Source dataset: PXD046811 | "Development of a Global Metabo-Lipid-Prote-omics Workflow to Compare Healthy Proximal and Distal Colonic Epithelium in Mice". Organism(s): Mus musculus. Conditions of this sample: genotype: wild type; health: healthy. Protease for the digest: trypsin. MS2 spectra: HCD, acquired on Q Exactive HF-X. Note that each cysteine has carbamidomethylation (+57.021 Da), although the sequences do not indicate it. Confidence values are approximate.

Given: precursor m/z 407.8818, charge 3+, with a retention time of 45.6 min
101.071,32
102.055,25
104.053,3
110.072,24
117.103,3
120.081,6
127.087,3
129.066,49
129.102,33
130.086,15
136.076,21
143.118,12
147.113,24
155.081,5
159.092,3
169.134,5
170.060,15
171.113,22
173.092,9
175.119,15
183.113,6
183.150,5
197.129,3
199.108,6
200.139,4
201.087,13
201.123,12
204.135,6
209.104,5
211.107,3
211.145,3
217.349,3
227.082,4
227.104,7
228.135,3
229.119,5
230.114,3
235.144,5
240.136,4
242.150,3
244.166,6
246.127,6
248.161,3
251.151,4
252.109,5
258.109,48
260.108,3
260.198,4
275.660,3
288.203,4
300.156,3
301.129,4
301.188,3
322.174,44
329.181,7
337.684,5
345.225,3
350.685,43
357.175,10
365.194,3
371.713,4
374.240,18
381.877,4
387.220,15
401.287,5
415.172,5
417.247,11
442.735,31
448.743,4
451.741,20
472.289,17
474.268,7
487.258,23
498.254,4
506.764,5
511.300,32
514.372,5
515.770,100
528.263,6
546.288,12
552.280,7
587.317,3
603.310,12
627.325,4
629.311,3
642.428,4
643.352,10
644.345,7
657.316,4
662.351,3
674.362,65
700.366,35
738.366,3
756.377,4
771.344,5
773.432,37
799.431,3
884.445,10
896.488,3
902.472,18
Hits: unknown